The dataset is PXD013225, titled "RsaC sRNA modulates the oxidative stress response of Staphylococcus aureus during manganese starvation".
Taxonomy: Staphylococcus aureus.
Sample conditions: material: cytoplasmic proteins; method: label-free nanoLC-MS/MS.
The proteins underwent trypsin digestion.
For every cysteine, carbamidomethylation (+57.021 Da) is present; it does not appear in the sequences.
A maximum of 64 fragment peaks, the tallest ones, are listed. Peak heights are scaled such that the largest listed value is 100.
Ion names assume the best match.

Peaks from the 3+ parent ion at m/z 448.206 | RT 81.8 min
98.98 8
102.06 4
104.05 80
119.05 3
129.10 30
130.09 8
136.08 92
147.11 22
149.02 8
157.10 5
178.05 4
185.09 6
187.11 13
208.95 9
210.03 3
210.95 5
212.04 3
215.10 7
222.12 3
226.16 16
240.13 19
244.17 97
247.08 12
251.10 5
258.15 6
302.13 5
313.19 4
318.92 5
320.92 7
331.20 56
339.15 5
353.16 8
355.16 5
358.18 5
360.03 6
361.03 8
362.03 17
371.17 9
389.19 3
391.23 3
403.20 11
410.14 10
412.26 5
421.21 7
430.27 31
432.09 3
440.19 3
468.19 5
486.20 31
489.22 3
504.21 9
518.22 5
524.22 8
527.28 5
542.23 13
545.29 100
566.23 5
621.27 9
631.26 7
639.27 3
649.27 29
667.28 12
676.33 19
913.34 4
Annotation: y1 +K (147.11), y2 +P (244.17), y3 +S (331.20), y4 +V (430.27), y5 +D (545.29), y6 +M (676.33), b2 +EK (258.15), b3 +M (389.19), b4 +D (504.21), b5 +Y (667.28), b7 +MD (913.34), y1-H2O (129.10), y1-NH3 (130.09), y2-H2O (226.16), y3-H2O (313.19), y3-H2O^2 (157.10), y4-H2O (412.26), y5-H2O (527.28), b2-H2O (240.13), b3-H2O (371.17), b4-H2O (486.20), b5-H2O (649.27), a1 (102.06), internal SP (185.09), internal VS (187.11), internal DV (215.10), internal MD (247.08), internal DVS (302.13), internal MDY (410.14), imm(M) (104.05), imm(Y) (136.08)
Possible peptides:
1. EKMDYMDVSPK - almost certain, 99%
PTMs: none | Bonds covered: 9 of 10 | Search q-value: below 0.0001 | Organism: Staphylococcus aureus | Observed mass: 1341.596 Da | Residues the ladder does not order: E1-K2